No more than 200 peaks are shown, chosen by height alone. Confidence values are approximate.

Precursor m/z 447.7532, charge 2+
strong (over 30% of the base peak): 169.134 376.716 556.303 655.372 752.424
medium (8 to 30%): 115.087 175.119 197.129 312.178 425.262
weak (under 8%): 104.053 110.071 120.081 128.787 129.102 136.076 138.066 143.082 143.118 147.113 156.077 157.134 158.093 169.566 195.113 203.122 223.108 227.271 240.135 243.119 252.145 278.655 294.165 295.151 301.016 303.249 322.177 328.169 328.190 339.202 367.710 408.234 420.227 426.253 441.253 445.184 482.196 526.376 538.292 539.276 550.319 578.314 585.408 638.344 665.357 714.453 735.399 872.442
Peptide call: (+43.01)-VPVMIHR
Match confidence: 85%
Monoisotopic mass: 893.4905 Da
Intensity explained: 89%
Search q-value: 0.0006
Observed mass: 893.492 Da
Order taken from the database: none
Fragment matches: {"175.119": "y1+", "312.178": "y2+", "425.262": "y3+", "556.303": "y4+", "278.655": "y4++", "655.372": "y5+", "328.190": "y5++", "752.424": "y6+", "376.716": "y6++", "143.082": "b1+", "240.135": "b2+", "339.202": "b3+", "158.093": "y1-NH3+", "294.165": "y2-H2O+", "295.151": "y2-NH3+", "408.234": "y3-NH3+", "538.292": "y4-H2O+", "539.276": "y4-NH3+", "638.344": "y5-NH3+", "735.399": "y6-NH3+", "115.087": "a1+", "169.134": "internal-PV-CO", "197.129": "internal-PV", "328.169": "internal-PVM", "441.253": "internal-PVMI", "578.314": "internal-PVMIH", "104.053": "imm(M)", "110.071": "imm(H)"}

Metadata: The protein sample was treated with trypsin for digestion. Dissociation method: HCD.